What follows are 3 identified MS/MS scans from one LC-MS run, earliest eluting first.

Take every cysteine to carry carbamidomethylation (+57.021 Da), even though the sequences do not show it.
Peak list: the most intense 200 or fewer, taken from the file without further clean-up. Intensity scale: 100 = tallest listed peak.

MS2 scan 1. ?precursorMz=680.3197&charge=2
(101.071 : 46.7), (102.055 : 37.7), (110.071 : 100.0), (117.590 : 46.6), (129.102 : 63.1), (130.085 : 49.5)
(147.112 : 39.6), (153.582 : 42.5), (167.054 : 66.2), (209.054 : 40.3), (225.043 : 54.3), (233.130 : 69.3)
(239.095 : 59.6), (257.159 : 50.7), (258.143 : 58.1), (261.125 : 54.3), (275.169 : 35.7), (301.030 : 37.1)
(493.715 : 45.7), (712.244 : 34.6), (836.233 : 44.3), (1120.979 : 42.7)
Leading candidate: M(ox)LLHNAMEEQK
Probability: 90%
PTMs: oxidation on M1
Precursor error: -5.4 ppm
Explained intensity: 58%
Backbone bonds with an ion: 4 of 10
Residues whose order the peaks leave open: M1-L2, H4-E9
Ion assignments:
- immonium H, 110.071
- a(2)+, 233.130
- y(1)-H2O+, 129.102
- y(2)-NH3+, 258.143
- b(2)+, 261.125
- y(2)-H2O+, 257.159
- y(1)-NH3+, 130.085
- immonium Q, 101.071
- y(8)++, 493.715
- y(1)+, 147.112
- immonium E, 102.055
- y(2)+, 275.169

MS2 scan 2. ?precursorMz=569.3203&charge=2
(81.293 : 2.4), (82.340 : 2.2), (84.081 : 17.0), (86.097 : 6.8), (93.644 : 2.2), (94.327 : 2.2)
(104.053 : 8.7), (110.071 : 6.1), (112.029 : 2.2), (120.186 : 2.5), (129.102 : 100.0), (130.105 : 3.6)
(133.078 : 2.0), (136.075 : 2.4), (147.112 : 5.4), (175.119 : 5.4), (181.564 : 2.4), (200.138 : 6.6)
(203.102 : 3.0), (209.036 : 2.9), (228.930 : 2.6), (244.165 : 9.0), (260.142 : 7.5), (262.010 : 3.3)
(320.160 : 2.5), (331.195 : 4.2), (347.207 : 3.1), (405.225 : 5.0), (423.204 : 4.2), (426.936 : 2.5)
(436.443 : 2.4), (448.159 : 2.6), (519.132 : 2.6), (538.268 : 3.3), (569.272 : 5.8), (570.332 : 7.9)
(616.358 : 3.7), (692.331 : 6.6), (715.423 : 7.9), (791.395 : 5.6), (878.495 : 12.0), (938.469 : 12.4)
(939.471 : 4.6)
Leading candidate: MKYVTLASPK
Probability: 99%
PTMs: none
Precursor error: -0.3 ppm
Explained intensity: 60%
Backbone bonds with an ion: 6 of 9
Residues whose order the peaks leave open: M1-K2, T5-A7
Ion assignments:
- y(1)-H2O+, 129.102
- immonium K-NH3, 84.081
- y(8)+, 878.495
- y(2)+, 244.165
- immonium M, 104.053
- b(2)+, 260.142
- immonium L/I, 86.097
- y(1)+, 147.112
- b(3)+, 423.204
- y(3)+, 331.195
- y(6)+, 616.358
- y(1)-H2O+ M+1, 130.105
- immonium Y, 136.075

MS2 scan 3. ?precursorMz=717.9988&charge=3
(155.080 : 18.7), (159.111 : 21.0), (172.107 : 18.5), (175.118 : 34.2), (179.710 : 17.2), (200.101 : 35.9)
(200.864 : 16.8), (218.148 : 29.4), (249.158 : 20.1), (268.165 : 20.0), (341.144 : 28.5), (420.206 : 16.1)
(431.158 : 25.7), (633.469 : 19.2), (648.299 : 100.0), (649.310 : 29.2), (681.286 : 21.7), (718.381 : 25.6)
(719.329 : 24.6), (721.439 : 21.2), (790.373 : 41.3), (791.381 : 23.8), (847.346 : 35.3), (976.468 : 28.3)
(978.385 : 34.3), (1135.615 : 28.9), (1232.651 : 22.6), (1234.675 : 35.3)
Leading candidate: YLDDPDQMVVSVAAPMSDAK
Probability: 90%
PTMs: none
Precursor error: -5.5 ppm
Explained intensity: 48%
Backbone bonds with an ion: 7 of 19
Residues whose order the peaks leave open: Y1-Q7, S11-V12, P15-M16, S17-D18, A19-K20
Ion assignments:
- y(6)+, 648.299
- y(8)+, 790.373
- b(7)+, 847.346
- b(8)+, 978.385
- y(2)+, 218.148
- internal PDQ, 341.144
- y(10)+, 976.468
- internal PMSD, 431.158
- y(8)+ M+1, 791.381
- a(2)+, 249.158
- y(4)+, 420.206

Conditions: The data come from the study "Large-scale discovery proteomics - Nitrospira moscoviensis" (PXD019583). The biological material was derived from Nitrospira moscoviensis. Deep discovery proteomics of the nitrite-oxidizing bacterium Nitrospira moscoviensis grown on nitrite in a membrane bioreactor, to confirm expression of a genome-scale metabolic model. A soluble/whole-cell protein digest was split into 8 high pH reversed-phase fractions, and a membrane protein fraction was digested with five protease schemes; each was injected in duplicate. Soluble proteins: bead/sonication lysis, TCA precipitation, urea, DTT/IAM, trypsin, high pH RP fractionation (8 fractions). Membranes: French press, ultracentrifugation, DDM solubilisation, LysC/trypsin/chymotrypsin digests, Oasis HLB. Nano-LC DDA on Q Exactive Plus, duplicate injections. The sample: run type: fraction series; strain: M-1; genome: NZ_CP011801.1; material: cells; medium: NOB mineral salts medium with nitrite; setting: membrane bioreactor, steady state; extract: soluble protein fraction, high pH reversed-phase fractionated; fraction: high pH fraction 4. The peptides come from proteins digested with trypsin.